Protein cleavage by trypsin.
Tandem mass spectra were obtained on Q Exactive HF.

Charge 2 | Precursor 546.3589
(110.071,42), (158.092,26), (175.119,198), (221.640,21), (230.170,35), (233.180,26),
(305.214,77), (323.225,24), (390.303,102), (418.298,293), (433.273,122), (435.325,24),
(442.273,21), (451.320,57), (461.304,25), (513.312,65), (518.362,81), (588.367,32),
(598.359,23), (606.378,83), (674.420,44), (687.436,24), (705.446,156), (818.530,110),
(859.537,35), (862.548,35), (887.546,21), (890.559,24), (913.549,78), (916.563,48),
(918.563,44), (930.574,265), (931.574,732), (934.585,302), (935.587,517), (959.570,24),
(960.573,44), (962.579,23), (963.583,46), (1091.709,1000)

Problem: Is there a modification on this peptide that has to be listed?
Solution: Yes. Present: a TMTpro tag on the N-terminus.

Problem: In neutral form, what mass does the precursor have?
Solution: (m/z − 1.00728) × 2 = 1090.703 Da.

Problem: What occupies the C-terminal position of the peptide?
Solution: Arginine, written R.

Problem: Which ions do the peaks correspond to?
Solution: 175.119 [y1 +R], 674.420 [y6], 418.298 [b1 +(+304.21)-L], 606.378 [b3 +ST], 705.446 [b4 +V], 818.530 [b5 +L], 158.092 [y1-NH3], 588.367 [b3-H2O], 687.436 [b4-H2O], 390.303 [a1], 1091.709 [p], 305.214 [tag ion]

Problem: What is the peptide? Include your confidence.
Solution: (+304.21)-LSTVLVR
Certainty: 0.99

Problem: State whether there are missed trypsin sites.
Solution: Missed sites: 0.

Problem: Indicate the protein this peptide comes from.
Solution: Rho guanine nucleotide exchange factor 12 (Arhgef12, Q5BMA6), residues 1082 to 1088.

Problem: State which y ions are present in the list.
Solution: y1 and y6.

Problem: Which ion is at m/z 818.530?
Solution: At m/z 818.530 the ion is b5, which denotes the first 5 residues (LSTVL), charge 1+.